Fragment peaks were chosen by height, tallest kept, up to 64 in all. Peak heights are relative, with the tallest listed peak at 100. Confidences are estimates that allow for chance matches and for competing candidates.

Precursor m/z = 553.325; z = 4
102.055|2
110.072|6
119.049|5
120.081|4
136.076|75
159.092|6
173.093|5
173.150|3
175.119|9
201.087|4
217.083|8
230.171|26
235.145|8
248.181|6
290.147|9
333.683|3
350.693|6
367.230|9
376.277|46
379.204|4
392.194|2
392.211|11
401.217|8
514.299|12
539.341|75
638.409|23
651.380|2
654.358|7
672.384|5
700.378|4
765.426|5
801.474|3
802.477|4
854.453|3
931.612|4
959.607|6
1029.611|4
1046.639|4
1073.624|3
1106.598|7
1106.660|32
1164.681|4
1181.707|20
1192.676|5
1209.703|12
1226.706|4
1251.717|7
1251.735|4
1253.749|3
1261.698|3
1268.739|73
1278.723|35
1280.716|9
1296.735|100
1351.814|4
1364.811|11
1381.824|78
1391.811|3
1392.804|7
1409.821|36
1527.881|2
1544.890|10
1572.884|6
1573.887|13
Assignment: [+229.1629]-SRK[+229.1629]ESYSIYVYK[+229.1629]
How sure: near certain, 99%
Other contenders: none found
Formula: C94[13C]12H167N20[15N]3O27 | Backbone bonds with an ion: 8 of 11 | Observed mass: 2209.271 Da
Ions assigned:
102.06	imm. E
136.08	imm. Y
217.08	internal-ES
230.17	cleaved tag
376.28	y1
539.34	y2
638.41	y3
801.47	y4
931.61	a4
959.61	b4
1029.61	b5-NH3
1046.64	b5
1181.71	a6
1192.68	b6-NH3
1209.70	b6
1268.74	a7
1278.72	b7-H2O
1296.74	b7
1381.82	a8
1391.81	b8-H2O
1392.80	b8-NH3
1409.82	b8
1544.89	a9
1572.88	b9

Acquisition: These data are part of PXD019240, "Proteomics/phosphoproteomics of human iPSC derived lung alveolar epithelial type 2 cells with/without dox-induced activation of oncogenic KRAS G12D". The origin of the sample is Homo sapiens. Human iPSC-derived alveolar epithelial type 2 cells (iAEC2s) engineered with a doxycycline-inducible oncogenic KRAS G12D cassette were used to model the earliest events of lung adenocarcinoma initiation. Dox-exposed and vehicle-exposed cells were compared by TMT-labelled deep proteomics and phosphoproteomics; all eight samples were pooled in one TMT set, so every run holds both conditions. The sample: strain: iPSC line with NKX2-1 GFP and SFTPC tdTomato reporters; material: iPSC-derived alveolar epithelial type 2 cells; genotype: doxycycline-inducible KRAS G12D in AAVS1; extract: whole proteome; tmt mix: doxycycline vs vehicle. Digestion protease: trypsin. For these measurements the instrument was Q Exactive HF-X. The peak lists were processed by MaxQuant, which moves fragments of known charge to their 1+ m/z.